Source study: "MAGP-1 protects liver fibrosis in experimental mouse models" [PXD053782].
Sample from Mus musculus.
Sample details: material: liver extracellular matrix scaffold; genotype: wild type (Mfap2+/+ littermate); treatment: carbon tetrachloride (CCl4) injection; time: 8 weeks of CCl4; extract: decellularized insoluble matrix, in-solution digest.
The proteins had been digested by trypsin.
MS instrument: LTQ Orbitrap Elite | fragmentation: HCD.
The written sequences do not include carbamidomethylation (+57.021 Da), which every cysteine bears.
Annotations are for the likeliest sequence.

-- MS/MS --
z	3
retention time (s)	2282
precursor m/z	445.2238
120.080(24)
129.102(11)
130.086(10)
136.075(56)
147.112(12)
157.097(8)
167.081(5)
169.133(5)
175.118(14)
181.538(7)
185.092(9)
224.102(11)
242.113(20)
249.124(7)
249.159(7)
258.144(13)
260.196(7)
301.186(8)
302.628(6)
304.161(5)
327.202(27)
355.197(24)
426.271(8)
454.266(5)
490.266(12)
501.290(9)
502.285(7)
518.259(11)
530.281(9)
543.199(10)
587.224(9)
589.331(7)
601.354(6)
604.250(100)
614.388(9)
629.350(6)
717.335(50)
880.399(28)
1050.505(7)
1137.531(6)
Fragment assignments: [(175.118, "y1 +R"), (304.161, "y2 +E"), (604.250, "y5 +GT[Dehydrated]C"), (302.628, "y5^2+"), (717.335, "y6 +L"), (880.399, "y7 +Y"), (1050.505, "y9 +GL"), (1137.531, "y10 +S"), (454.266, "b5"), (587.224, "y5-NH3"), (169.133, "a2"), (426.271, "a5"), (157.097, "int. PS-CO"), (167.081, "int. PS-H2O"), (185.092, "int. PS"), (224.102, "int. PSG-H2O"), (242.113, "int. PSG"), (258.144, "int. SGL"), (355.197, "int. PSGL"), (518.259, "int. PSGLY"), (136.075, "immonium Y")]
Candidates, best first: {"VPSGLYLGT[Dehydrated]CER": "85%", "anything else": "15%"}
Mods: dehydration on T9; Calculated monoisotopic mass: 1332.6496 Da; Bonds covered: 7 of 11; Protein's organism: Mus musculus; Neutral mass: 1332.650 Da